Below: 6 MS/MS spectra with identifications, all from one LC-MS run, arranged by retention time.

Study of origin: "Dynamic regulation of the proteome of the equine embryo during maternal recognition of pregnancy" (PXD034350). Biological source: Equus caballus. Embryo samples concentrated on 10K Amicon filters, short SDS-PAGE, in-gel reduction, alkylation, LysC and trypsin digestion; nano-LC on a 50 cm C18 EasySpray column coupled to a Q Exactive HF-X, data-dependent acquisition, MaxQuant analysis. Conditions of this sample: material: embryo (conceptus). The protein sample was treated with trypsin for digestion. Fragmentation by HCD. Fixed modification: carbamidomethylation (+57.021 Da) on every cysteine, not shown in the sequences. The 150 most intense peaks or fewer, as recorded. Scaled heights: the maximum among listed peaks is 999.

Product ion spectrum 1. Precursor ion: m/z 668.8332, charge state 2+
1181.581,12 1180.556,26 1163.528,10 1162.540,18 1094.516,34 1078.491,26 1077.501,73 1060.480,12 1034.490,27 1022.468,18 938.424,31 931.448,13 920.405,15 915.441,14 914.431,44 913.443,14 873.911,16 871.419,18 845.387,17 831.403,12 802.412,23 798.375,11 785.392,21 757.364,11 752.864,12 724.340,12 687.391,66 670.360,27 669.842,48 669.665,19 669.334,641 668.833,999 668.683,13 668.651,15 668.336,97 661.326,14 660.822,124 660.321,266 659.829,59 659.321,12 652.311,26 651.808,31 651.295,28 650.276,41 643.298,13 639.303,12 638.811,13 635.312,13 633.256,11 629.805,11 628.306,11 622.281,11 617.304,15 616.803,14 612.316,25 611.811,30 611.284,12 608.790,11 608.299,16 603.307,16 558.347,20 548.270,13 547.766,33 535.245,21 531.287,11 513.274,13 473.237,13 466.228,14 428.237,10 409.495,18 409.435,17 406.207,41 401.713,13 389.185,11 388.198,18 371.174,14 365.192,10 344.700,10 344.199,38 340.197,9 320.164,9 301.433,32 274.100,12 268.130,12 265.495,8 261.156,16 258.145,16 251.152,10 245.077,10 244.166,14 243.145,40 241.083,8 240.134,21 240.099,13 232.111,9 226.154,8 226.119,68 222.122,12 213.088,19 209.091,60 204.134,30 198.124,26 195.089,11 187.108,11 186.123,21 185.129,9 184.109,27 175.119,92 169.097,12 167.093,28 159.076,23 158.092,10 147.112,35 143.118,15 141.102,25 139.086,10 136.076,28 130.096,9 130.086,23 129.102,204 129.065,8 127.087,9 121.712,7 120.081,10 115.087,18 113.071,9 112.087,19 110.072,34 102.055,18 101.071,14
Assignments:
y1 +R 175.119
y4 +INR 558.347
y5 +E 687.391
y5++ 344.199
y6 +D 802.412
y6++ 401.713
y7 +E 931.448
y7++ 466.228
y8 +Y 1094.516
y8++ 547.766
y9++ +K 611.811
b2 +NK 243.145
b3 +Y 406.207
b4 +E 535.245
b5 +D 650.276
b9 1162.540
y1-NH3 158.092
y3-NH3 428.237
y6-NH3 785.392
y7-H2O 913.443
y7-NH3 914.431
y8-NH3 1077.501
y9-NH3++ 603.307
b2-NH3 226.119
b3-H2O 388.198
b3-NH3 389.185
b5-NH3 633.256
a5 622.281
p-H2O++ 659.829
p-NH3++ 660.321
p++ 668.833
int ED 245.077
int EINR 513.274
Imm-E 102.055
Imm-R-NH3 112.087
Imm-Y 136.076
y5++ 13C 344.700
y8++ 13C 548.270
y9++ 13C 612.316
p-NH3++ 13C 660.822
p-NH3++ 13C2 661.326
p++ 13C 669.334
p++ 13C2 669.842
y7-NH3 13C 915.441
Proposed peptides:
1) NKYEDEINRR: 99%
Elemental formula: C55H89N19O20; Calculated monoisotopic mass: 1335.6531 Da; Bonds covered: 7 of 9; Source protein: Keratin, type II cytoskeletal 7 (KRT7, A0A5F5Q155); Species: Equus caballus

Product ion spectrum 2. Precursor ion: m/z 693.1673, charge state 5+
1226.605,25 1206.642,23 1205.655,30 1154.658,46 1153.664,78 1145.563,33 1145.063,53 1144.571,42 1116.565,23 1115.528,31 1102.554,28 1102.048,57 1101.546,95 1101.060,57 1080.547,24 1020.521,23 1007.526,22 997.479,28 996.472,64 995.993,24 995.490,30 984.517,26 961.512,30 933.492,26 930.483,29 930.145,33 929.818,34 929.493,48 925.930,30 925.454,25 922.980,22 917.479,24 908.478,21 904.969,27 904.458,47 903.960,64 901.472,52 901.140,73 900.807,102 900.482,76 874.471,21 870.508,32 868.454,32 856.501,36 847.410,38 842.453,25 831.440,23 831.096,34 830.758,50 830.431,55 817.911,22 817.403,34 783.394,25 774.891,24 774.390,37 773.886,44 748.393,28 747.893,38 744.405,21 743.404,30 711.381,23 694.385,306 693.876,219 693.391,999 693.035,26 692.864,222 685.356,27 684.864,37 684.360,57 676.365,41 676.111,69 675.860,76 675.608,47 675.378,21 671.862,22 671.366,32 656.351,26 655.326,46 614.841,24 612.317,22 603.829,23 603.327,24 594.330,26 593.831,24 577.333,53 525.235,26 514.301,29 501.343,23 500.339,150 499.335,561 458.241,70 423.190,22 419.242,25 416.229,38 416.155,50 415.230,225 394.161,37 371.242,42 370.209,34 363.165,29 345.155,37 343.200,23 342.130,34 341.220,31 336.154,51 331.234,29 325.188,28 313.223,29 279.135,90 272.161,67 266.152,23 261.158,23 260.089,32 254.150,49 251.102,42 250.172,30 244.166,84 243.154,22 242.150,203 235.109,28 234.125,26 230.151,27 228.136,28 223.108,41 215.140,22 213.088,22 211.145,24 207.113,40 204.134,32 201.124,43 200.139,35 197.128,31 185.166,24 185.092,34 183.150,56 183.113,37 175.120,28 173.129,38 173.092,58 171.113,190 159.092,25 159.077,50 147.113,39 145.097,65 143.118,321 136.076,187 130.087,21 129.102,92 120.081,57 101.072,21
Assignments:
y1 +K 147.113
y4 +PRV 499.335
y4++ 250.172
y6 +ED 743.404
y10 1153.664
y10++ 577.333
y13++ +PED 747.893
y22+++ 830.431
y24+++ +PL 900.482
y25+++ +S 929.493
y27+++ +AY 1007.526
b2 +GI 171.113
b3 +A 242.150
b4 +V 341.220
y1-H2O 129.102
y1-NH3 130.087
b16-NH3++ 783.394
a2 143.118
a4 313.223
int AVT-H2O 254.150
int AVT 272.161
int TAY 336.154
int PED 342.130
int AVTA 343.200
int TAYS 423.190
int PSLLED 655.326
Imm-Y 136.076
Imm-W 159.092
b3 13C 243.154
y4 13C 500.339
y4 13C2 501.343
y6 13C 744.405
y13++ 13C 748.393
y22+++ 13C 830.758
y22+++ 13C2 831.096
y10 13C 1154.658
Proposed peptides:
1) GIAVTAYSPLGSPDRPWAKPEDPSLLEDPRVK: 90%
Elemental formula: C156H245N41O48; Calculated monoisotopic mass: 3460.7991 Da; Bonds covered: 12 of 31

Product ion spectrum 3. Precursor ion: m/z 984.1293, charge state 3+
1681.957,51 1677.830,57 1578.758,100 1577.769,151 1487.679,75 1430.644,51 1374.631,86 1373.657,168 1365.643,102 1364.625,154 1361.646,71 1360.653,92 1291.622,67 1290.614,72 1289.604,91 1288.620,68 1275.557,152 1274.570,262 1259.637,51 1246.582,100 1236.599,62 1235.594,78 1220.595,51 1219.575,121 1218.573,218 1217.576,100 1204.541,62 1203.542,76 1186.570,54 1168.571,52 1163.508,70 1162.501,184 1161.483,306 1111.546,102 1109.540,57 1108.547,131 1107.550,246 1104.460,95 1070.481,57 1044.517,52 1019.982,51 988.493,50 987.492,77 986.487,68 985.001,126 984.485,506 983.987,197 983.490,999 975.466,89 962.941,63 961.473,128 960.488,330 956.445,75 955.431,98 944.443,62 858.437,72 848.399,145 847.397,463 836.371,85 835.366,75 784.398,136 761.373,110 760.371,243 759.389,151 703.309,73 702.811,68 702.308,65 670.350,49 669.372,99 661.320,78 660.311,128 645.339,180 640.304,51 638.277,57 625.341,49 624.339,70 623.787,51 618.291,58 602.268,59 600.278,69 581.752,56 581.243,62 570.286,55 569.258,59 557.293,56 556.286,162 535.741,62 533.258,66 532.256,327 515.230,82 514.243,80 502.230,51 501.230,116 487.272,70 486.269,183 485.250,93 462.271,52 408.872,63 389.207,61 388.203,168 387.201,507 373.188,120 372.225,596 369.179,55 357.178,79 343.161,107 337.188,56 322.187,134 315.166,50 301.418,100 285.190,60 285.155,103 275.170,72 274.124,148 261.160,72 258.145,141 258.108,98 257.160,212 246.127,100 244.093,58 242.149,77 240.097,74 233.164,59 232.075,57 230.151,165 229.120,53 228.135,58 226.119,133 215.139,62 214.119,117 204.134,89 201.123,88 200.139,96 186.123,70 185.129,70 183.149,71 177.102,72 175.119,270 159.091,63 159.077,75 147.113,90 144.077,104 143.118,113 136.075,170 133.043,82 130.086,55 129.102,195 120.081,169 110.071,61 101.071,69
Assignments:
y1 +K 147.113
y2 +Q 275.170
y3 +P 372.225
y4 +C 532.256
y5 +I 645.339
y6 +D 760.371
y7 +S 847.397
y8 +I 960.488
y9 +F 1107.550
y10 +Q 1235.594
y14 1577.769
b2 +AI 185.129
b3 +H 322.187
b4 +Y 485.250
b5 +A 556.286
b6 +L 669.372
b7 +D 784.398
b8 +C 944.443
b9 +C 1104.460
b10 +G 1161.483
b10++ 581.243
b11 +I 1274.570
b13 +VG 1430.644
b14 +G 1487.679
y1-H2O 129.102
y1-NH3 130.086
y2-H2O 257.160
y2-NH3 258.145
y4-H2O 514.243
y4-NH3 515.230
y10-NH3 1218.573
y24-H2O++ 1374.631
int IS 201.123
int VGG 214.119
int PQ 226.119
int LD 229.120
int FI-CO 233.164
int EQ-H2O 240.097
int IC-CO 246.127
int EQ 258.108
int FI 261.160
int IC 274.124
int GGVE 343.161
int VEQ 357.178
Imm-Q 101.071
Imm-H 110.071
Imm-F 120.081
Imm-C(cam) 133.043
Imm-Y 136.075
y4 13C 533.258
b5 13C 557.293
y6 13C 761.373
y7 13C 848.399
y9 13C 1108.547
y10-NH3 13C 1219.575
y10 13C 1236.599
Proposed peptides:
1) AIHYALDCCGIVGGVEQFISDICPQK: 90%
Elemental formula: C128H200N34O40S3; Calculated monoisotopic mass: 2949.3823 Da; Bonds covered: 23 of 25; Source protein: Tetraspanin (CD9, A0A9L0S9I6); Species: Equus caballus

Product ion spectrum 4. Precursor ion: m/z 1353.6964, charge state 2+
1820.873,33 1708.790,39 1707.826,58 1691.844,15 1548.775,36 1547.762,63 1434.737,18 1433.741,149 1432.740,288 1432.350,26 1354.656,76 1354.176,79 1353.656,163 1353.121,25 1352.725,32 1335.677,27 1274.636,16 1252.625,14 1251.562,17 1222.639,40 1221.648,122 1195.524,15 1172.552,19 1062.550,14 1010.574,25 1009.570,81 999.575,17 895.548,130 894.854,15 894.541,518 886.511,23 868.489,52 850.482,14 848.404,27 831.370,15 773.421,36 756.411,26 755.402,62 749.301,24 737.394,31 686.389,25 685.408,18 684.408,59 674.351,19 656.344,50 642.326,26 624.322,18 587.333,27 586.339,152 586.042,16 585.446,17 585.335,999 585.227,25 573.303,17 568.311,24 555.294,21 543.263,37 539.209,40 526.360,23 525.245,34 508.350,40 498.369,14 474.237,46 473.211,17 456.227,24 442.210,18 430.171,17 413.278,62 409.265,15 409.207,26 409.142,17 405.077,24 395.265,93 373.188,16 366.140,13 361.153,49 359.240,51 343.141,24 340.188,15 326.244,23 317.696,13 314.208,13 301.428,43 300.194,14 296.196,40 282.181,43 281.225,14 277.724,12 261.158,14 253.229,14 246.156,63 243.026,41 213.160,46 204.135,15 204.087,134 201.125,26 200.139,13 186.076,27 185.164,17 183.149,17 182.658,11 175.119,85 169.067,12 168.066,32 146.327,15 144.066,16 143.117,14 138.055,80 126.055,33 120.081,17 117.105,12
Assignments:
y1 +R 175.119
y2 +A 246.156
y3 +I 359.240
y5 +PE 585.335
y6 +V 684.408
y8 +PL 894.541
y9 +D 1009.570
y11 +PD 1221.648
y12 +N 1335.677
y13 +P 1432.740
y14 +D 1547.762
y16 +LC 1820.873
b2 +VL 213.160
b3 +L 326.244
b4 +S 413.278
b5 +I 526.360
b6 +C 686.389
b7 +S 773.421
b8 +L 886.511
b11 +LCD 1274.636
y5-NH3 568.311
b4-H2O 395.265
b5-H2O 508.350
b7-H2O 755.402
b8-H2O 868.489
a2 185.164
int LS 201.125
int LLS-H2O 296.196
int LLS 314.208
int PEI 340.188
int SIC-H2O 343.141
int SIC 361.153
int LSIC 474.237
int PNPDD 539.209
y5 13C 586.339
y6 13C 685.408
b7-H2O 13C 756.411
y8 13C 895.548
y9 13C 1010.574
y13 13C 1433.741
y13 13C2 1434.737
y14 13C 1548.775
Proposed peptides:
1) VLLSICSLLCDPNPDDPLVPEIAR: 99%
Elemental formula: C118H196N30O38S2; Calculated monoisotopic mass: 2705.3768 Da; Bonds covered: 18 of 23

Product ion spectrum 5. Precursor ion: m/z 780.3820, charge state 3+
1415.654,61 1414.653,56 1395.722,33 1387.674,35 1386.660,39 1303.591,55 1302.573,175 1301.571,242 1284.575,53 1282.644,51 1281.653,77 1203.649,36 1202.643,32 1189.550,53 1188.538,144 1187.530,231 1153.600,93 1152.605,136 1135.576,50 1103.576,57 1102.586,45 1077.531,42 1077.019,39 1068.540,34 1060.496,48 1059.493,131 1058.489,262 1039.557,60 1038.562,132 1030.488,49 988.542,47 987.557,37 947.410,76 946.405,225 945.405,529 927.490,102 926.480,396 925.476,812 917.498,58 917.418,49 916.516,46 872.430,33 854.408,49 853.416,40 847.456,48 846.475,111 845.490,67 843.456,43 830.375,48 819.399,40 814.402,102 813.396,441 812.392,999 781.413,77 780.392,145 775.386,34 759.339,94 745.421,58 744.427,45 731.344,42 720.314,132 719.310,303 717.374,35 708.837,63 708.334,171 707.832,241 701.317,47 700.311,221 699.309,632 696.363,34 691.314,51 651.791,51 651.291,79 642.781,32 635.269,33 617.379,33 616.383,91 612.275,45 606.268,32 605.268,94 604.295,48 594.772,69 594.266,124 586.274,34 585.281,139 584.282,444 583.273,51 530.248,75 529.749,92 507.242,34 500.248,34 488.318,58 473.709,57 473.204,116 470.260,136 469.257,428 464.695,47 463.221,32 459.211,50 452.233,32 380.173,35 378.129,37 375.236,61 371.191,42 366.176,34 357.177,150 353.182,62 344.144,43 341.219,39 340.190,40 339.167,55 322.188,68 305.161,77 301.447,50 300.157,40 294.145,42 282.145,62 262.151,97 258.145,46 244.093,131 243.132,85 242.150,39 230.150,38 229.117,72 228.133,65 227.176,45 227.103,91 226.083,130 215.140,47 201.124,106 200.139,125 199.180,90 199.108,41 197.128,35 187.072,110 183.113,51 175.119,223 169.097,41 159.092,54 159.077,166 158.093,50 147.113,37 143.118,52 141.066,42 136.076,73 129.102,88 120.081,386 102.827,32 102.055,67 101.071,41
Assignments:
y1 +R 175.119
y2 +F 322.188
y3 +F 469.257
y4 +D 584.282
y5 +D 699.309
y6 +L 812.392
y7 +L 925.476
y8 +L 1038.562
y9 +N 1152.605
y10 +E 1281.653
b2 +DA 187.072
b5 +FDR 605.268
b6 +N 719.310
b8 +PE 945.405
b8++ 473.204
b9 +L 1058.489
b9++ 529.749
b10 +E 1187.530
b10++ 594.266
b11 +N 1301.571
b11++ 651.291
b12 +L 1414.653
b12++ 707.832
y1-NH3 158.093
y2-NH3 305.161
y3-NH3 452.233
y9-NH3 1135.576
b8-NH3++ 464.695
b11-NH3++ 642.781
a2 159.077
a6 691.314
a9 1030.488
a12 1386.660
int PE-CO 199.108
int LL-CO 199.180
int NL-CO 200.139
int EL-CO 215.140
int EN-H2O 226.083
int PE 227.103
int LL 227.176
int NL 228.133
int EL 243.132
int EN 244.093
int LEN-H2O 339.167
int NLL 341.219
int LDD 344.144
int LEN 357.177
int DDF 378.129
int LENL 470.260
int PELEN 583.273
Imm-E 102.055
Imm-F 120.081
b8++ 13C 473.709
b9++ 13C 530.248
y4 13C 585.281
b10++ 13C 594.772
b5 13C 606.268
b11++ 13C 651.791
y5 13C 700.311
y5 13C2 701.317
b12++ 13C 708.334
b12++ 13C2 708.837
b6 13C 720.314
y6 13C 813.396
y6 13C2 814.402
y7 13C 926.480
y7 13C2 927.490
b8 13C 946.405
b8 13C2 947.410
y8 13C 1039.557
b9 13C 1059.493
b9 13C2 1060.496
y9 13C 1153.600
b10 13C 1188.538
b10 13C2 1189.550
b11 13C 1302.573
a12 13C 1387.674
b12 13C 1415.654
Proposed peptides:
1) DAFDRNPELENLLLDDFFR: 99%
Elemental formula: C105H155N27O34; Calculated monoisotopic mass: 2338.1230 Da; Bonds covered: 14 of 18
Likely interfering peptide: EVAAFAQFGSDLDAATQQLLSR/3 at m/z 780.06, with b2 229.117, y2 262.151, b3 300.157, b4 371.191, y3 375.236, y4 488.318, y8 916.516, y9 987.557, y10 1102.586

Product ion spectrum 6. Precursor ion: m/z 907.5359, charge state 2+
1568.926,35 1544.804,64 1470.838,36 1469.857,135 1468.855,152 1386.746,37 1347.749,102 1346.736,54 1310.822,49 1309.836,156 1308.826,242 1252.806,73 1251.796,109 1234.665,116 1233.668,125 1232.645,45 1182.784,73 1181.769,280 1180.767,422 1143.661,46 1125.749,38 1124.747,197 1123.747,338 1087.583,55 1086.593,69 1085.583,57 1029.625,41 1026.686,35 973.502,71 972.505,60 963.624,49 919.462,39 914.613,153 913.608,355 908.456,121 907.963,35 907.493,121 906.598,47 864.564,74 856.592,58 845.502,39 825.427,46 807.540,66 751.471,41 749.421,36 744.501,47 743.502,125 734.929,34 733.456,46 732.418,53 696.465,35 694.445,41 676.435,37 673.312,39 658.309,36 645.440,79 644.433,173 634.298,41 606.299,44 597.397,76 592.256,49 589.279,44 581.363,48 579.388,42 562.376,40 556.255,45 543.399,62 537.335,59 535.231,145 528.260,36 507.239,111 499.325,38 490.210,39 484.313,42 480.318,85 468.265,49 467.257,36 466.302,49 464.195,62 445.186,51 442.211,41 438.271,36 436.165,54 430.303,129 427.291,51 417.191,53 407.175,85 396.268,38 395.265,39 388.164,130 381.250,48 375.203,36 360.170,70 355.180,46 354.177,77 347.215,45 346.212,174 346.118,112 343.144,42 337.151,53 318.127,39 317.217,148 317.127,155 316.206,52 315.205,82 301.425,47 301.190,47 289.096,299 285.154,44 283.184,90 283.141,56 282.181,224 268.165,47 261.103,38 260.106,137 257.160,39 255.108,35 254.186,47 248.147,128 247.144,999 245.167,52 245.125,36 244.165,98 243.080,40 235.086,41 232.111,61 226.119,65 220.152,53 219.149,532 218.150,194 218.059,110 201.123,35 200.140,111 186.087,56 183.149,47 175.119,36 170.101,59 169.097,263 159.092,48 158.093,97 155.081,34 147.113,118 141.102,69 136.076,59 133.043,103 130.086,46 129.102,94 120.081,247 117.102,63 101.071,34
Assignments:
y1 +K 147.113
y2 +A 218.150
y3 +V 317.217
y4 +L 430.303
y6 +TL 644.433
y7 +V 743.502
y8 +L 856.592
y9 +G 913.608
y10 +I 1026.686
y11 +P 1123.747
y11++ 562.376
y12 +G 1180.767
y13 +A 1251.796
y14 +G 1308.826
y15 +C 1468.855
y15++ 734.929
b2 +VF 247.144
b3 +V 346.212
b6 +CGA 634.298
y1-H2O 129.102
y1-NH3 130.086
y2-H2O 200.140
y2-NH3 201.123
b7-H2O 673.312
a2 219.149
int GP 155.081
int GAG 186.087
int CG 218.059
int AGP 226.119
int VC-CO 232.111
int VC 260.106
int GPI 268.165
int GAGP 283.141
int CGA 289.096
int VCG 317.127
int CGAG 346.118
int PIGL 381.250
int VCGA 388.164
int FVC 407.175
int LVTL 427.291
int FVCG 464.195
int PIGLV 480.318
int PIGLVT 581.363
Imm-F 120.081
Imm-C(cam) 133.043
a2 13C 220.152
b2 13C 248.147
int VCG 13C 318.127
b3 13C 347.215
y6 13C 645.440
y7 13C 744.501
y9 13C 914.613
y11 13C 1124.747
y11 13C2 1125.749
y12 13C 1181.769
y13 13C 1252.806
y14 13C 1309.836
y15 13C 1469.857
Proposed peptides:
1) VFVCGAGPIGLVTLLVAK: 99%
Elemental formula: C85H144N20O21S; Calculated monoisotopic mass: 1813.0536 Da; Bonds covered: 15 of 17; Source protein: Sorbitol dehydrogenase (SORD, A0A9L0SY64); Species: Equus caballus